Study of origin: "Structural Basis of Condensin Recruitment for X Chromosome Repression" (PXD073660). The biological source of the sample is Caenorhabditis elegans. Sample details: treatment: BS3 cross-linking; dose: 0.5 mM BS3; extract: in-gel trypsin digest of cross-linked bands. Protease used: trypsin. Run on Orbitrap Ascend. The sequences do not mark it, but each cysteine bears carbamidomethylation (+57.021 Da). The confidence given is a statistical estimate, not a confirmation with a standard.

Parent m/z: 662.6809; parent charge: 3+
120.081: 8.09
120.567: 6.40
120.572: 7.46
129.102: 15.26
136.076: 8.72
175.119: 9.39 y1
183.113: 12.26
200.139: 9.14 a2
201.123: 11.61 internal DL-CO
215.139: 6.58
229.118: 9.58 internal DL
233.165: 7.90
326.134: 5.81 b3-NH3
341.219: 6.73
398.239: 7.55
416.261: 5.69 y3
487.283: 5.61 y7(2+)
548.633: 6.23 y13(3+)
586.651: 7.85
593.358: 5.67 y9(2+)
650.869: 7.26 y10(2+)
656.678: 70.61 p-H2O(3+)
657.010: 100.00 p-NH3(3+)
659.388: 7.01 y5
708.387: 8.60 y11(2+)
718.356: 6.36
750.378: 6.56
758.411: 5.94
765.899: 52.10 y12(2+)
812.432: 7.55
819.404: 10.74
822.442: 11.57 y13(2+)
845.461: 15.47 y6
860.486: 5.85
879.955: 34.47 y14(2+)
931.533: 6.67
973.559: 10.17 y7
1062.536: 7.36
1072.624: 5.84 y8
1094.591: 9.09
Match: QVDLDDDIVKWKDIQR (prob. 99%)
Elemental formula: C87H140N24O29
Monoisotopic mass: 1985.0218 Da
Mass error: -0.5 ppm
Matched intensity: 71%
Bonds covered: 12 of 15
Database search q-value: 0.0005